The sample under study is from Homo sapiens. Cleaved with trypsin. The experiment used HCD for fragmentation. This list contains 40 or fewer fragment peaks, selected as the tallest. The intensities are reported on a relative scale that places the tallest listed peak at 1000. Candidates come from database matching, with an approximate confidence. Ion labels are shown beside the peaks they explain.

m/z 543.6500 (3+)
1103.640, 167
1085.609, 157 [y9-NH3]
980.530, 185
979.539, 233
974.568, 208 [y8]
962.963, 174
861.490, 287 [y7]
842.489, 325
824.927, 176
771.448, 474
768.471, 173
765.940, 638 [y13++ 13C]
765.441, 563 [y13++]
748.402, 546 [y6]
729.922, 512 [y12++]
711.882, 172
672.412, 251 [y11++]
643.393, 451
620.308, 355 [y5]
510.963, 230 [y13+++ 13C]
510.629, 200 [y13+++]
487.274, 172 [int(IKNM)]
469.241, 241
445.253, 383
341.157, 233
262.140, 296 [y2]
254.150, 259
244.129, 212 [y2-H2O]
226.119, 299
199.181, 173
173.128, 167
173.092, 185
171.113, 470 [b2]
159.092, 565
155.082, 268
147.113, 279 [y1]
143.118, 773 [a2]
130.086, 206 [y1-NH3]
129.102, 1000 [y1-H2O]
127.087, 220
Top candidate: VADKIQLIKNMLDK (very strong)
Chemical formula: C72H129N19O21S
Mass error: -3.0 ppm
Bond coverage: 9 of 13
Protein: Phosphoglycerate kinase 2 (PGK2, P07205)
Species: Homo sapiens